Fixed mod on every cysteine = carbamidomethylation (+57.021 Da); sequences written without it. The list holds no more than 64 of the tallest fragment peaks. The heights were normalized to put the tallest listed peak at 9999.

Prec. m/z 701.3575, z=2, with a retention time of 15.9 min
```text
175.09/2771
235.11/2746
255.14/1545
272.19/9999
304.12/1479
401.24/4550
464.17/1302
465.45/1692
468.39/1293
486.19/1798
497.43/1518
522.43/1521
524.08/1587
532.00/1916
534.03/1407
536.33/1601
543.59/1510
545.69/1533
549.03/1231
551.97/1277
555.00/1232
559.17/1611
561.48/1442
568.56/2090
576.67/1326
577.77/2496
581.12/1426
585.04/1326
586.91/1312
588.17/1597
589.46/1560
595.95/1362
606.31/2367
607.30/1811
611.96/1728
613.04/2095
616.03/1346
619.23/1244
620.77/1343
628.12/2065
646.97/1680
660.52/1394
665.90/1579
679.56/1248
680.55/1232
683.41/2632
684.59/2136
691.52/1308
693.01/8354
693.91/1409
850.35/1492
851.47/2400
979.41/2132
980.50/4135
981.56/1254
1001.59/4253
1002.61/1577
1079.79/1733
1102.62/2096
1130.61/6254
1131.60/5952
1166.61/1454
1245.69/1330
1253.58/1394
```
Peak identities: y1 at 175.09, y2 at 272.19, y9 at 1001.59, y11 at 1245.69, b10 at 1130.61, a10 at 1102.62, y3 or b3 at 401.24, y9 isotope at 1002.61
Possible sequences:
* REDKSQVTGEPR, 0.99
PTMs: none | Elemental formula: C56H96N20O22 | Backbone bonds with an ion: 4 of 11 | Source protein: Junctional sarcoplasmic reticulum protein 1 (Jsrp1, Q3MI48) | Species: Mus musculus | Neutral mass: 1400.700 Da | Residues whose order the peaks leave open: E2-D3, K4-E10

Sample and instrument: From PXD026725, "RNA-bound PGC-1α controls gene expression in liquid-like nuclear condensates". The origin of the sample is Mus musculus. For digestion, trypsin was used. Fragment masses are of low resolution, good to about 0.5 m/z.